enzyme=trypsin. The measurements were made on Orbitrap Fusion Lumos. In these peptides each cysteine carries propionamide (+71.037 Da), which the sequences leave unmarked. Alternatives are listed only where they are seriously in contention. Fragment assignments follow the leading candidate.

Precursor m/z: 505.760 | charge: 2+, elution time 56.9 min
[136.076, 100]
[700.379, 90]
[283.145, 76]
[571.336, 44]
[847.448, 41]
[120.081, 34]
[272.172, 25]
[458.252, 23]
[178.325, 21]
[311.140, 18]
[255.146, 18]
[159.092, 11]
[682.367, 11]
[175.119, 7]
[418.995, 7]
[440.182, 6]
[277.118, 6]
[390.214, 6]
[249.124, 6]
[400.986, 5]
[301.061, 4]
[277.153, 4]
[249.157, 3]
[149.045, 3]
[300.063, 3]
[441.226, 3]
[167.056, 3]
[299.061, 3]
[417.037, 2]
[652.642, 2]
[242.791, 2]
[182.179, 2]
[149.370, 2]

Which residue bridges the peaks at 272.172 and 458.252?
The gap equals 186.080 and corresponds to tryptophan (W), which has a residue mass of 186.079.

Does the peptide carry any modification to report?
Negative.

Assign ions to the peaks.
| m/z | ion |
|---|---|
| 175.119 | y(1) |
| 272.172 | y(2) |
| 458.252 | y(3) |
| 571.336 | y(4) |
| 700.379 | y(5) |
| 847.448 | y(6) |
| 311.140 | b(2) |
| 440.182 | b(3) |
| 255.146 | y(2)-17 |
| 441.226 | y(3)-17 |
| 682.367 | y(5)-18 |
| 283.145 | a(2) |
| 249.124 | internal FE-28 |
| 277.118 | internal FE |
| 120.081 | F immonium |
| 136.076 | Y immonium |
| 159.092 | W immonium |

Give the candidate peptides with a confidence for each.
{"YFELWPR": "near certain, 99%"}

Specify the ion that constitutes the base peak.
That peak, m/z 136.076, is Y immonium: the immonium ion of tyrosine.

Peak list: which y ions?
y1, y2, y3, y4, y5 and y6.

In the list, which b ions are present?
b2 and b3.